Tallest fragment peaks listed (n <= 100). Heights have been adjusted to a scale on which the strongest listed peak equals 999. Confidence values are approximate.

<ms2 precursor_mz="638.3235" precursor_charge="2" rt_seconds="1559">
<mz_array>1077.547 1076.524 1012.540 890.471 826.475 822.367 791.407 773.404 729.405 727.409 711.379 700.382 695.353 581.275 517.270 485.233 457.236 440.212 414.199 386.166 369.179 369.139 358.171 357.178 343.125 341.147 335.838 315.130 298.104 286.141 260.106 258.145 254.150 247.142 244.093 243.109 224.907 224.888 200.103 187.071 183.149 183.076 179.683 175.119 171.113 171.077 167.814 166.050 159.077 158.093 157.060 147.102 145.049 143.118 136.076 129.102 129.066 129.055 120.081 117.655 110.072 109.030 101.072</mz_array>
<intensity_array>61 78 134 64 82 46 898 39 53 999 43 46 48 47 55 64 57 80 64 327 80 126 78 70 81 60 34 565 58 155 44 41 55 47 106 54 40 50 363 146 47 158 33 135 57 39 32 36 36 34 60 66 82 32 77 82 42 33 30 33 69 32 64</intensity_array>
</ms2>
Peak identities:
mz,ion
101.072,immonium Q
143.118,internal AV-CO
158.093,y(1)-NH3
159.077,internal GT
171.113,internal AV
175.119,y(1)
183.076,b(2)-NH3
187.071,internal DA
200.103,b(2)
244.093,internal QD
286.141,internal DAV
298.104,b(3)-NH3
315.130,b(3)
358.171,a(4)
369.139,b(4)-NH3
386.166,b(4)
414.199,internal QDAV
485.233,b(5)
517.270,y(5)-CH4SO
581.275,y(5)
727.409,y(7)-CH4SO
773.404,y(7)-H2O
791.407,y(7)
826.475,y(8)-CH4SO
890.471,y(8)
1012.540,y(10)-CH4SO
Proposed sequence: AQDAVPIGTM[Oxidation]TR
Confidence: near certain
Alternatives: nothing close
Theoretical neutral mass: 1274.6289 Da | Error: +2.8 ppm | Bonds covered: 6 of 11 | Protein match: Uncharacterized protein (CHLRE_03g200950v5, A8IXN7) | Protein positions: 86-97 | Taxon: Chlamydomonas reinhardtii | Neutral mass: 1274.632 Da

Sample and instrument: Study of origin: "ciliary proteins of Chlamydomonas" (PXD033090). Organism of origin: Chlamydomonas reinhardtii. Experimental condition: strain: 21gr (CC-1690, mt+); genotype: wild type; material: cilia. The digesting enzyme was trypsin. The instrument in this experiment was Q Exactive HF; ions were fragmented by HCD.